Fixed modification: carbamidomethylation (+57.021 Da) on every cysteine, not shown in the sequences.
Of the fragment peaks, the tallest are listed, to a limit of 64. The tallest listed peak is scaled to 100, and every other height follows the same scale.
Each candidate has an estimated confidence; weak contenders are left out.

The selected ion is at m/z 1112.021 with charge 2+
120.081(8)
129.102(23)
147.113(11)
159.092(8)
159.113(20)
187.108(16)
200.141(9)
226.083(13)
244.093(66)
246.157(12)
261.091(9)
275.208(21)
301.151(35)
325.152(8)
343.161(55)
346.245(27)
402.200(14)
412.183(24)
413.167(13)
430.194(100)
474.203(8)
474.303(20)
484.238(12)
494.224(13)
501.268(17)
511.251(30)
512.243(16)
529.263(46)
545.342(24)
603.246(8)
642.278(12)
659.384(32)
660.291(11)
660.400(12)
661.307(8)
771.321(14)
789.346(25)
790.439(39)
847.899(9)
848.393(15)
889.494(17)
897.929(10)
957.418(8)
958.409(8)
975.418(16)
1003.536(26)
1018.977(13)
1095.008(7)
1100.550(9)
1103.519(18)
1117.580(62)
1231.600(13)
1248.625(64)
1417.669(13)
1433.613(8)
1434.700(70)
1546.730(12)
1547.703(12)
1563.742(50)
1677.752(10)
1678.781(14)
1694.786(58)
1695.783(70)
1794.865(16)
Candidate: SVNEVMEWMNNVMNAQAKK (99%)
Molecular formula: C93H151N27O30S3; Bond coverage: 17 of 18; Stretches of unproven order: S1-V2
Explained peaks: b4 (430.194) | y12 (1434.700) | y14 13C (1695.783) | internal NE (244.093) | y11 (1248.625) | y10 (1117.580) | y14 (1694.786) | internal VNE (343.161) | y13 (1563.742) | b5 (529.263) | b3 (301.151) | y6 (659.384) | b5-H2O (511.251) | y3 (346.245) | y9 (1003.536) | b7 (789.346) | y5 (545.342) | b4-H2O (412.183) | y1-H2O (129.102) | y2 (275.208) | y4 (474.303) | a2 (159.113) | parent-NH3 2+ (1103.519) | y8 (889.494) | a5 (501.268) | b2 (187.108) | b8 (975.418) | a4 (402.200) | y12-NH3 (1417.669) | internal NE-H2O (226.083) | b4-NH3 (413.167) | y17 2+ (1018.977) | y11-NH3 (1231.600) | y1 (147.113) | y14-NH3 (1677.752) | internal ME (261.091) | y14 2+ (847.899) | internal AK (200.141) | y10-NH3 (1100.550) | internal VNE-H2O (325.152) | internal NEVM (474.203) | b12 (1433.613) | imm W (159.092) | b8-H2O (957.418)

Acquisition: Origin (species): Homo sapiens. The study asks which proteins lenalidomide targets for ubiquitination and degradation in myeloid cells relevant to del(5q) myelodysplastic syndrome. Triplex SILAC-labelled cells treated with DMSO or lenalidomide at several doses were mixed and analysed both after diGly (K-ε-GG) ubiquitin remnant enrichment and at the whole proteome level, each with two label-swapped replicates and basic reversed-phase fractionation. Recorded for this sample: extract: whole proteome; method: triplex SILAC (light/medium/heavy), basic reversed-phase fractionation, Q Exactive; silac mix: light DMSO, medium lenalidomide 1 uM, heavy lenalidomide 10 uM; fraction: 11. Digested with trypsin. Spectra were acquired by HCD fragmentation.